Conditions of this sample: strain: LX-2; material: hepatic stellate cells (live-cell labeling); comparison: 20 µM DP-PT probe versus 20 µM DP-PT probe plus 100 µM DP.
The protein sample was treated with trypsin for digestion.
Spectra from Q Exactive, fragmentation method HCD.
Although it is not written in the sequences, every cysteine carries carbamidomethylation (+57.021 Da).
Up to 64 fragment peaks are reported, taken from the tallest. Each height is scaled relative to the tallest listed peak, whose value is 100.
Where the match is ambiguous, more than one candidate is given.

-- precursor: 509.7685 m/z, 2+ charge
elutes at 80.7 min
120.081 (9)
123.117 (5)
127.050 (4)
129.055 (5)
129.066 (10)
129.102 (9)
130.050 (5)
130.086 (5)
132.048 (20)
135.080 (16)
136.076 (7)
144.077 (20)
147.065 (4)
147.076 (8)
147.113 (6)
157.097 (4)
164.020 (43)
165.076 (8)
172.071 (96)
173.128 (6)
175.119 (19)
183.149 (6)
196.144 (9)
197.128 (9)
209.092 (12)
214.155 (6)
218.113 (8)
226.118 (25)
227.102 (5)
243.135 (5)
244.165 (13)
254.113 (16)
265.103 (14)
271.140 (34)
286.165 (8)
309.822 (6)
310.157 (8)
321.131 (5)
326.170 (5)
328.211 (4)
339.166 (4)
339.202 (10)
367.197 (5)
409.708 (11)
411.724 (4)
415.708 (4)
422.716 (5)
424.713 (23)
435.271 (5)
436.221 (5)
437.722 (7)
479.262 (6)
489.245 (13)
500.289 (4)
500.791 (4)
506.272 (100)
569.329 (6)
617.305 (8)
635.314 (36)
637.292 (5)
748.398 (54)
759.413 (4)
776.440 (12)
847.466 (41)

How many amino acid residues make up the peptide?
8 residues in total.

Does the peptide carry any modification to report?
Yes, the peptide carries carbamylation on the N-terminus.

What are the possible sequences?
1) (+43.01)-QVLEPSFR (85%)

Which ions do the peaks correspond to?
[(120.081, "imm(F)"), (144.077, "a1"), (172.071, "b1"), (175.119, "y1"), (209.092, "int(EP-H2O)"), (227.102, "int(EP)"), (243.135, "int(LE)"), (254.113, "b2-NH3"), (271.140, "b2"), (367.197, "b3-NH3"), (489.245, "y4-NH3"), (506.272, "y4"), (617.305, "y5-H2O"), (635.314, "y5"), (748.398, "y6"), (847.466, "y7")]